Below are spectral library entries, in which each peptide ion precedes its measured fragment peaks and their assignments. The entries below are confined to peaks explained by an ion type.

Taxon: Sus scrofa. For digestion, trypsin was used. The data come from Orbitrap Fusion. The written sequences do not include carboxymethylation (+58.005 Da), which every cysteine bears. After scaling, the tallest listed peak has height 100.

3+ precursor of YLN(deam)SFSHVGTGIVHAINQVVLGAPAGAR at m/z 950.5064
productMz:175.120 | h:11 | assignment:y1
productMz:209.105 | h:8 | assignment:HA internal
productMz:249.163 | h:19 | assignment:a2
productMz:277.158 | h:9 | assignment:b2
productMz:392.186 | h:7 | assignment:b3
productMz:454.243 | h:8 | assignment:y5-NH3
productMz:471.273 | h:34 | assignment:y5
productMz:542.311 | h:12 | assignment:y6
productMz:599.333 | h:74 | assignment:y7
productMz:712.419 | h:64 | assignment:y8
productMz:737.428 | h:19 | assignment:y15++
productMz:757.387 | h:44 | assignment:b14++
productMz:792.906 | h:54 | assignment:b15++
productMz:811.488 | h:100 | assignment:y9
productMz:849.443 | h:18 | assignment:b16++
productMz:906.470 | h:24 | assignment:b17++
productMz:910.558 | h:55 | assignment:y10
productMz:942.530 | h:9 | assignment:y20-NH3++
productMz:944.849 | h:14 | assignment:precursor-NH3+++
productMz:961.991 | h:8 | assignment:b18-NH3++
productMz:970.499 | h:50 | assignment:b18++
productMz:1000.586 | h:17 | assignment:y21++
productMz:1011.526 | h:9 | assignment:b19-NH3++
productMz:1020.033 | h:34 | assignment:b19++
productMz:1038.616 | h:32 | assignment:y11
productMz:1069.114 | h:15 | assignment:y22++
productMz:1112.632 | h:22 | assignment:y23++
productMz:1126.108 | h:8 | assignment:b21++
productMz:1152.663 | h:83 | assignment:y12
productMz:1265.746 | h:51 | assignment:y13
productMz:1277.641 | h:21 | assignment:b12
productMz:1278.646 | h:21 | assignment:b12 isotope
productMz:1287.198 | h:13 | assignment:y26++
productMz:1336.784 | h:42 | assignment:y14
productMz:1376.701 | h:52 | assignment:b13
productMz:1473.839 | h:14 | assignment:y15
Estimated confidence: secure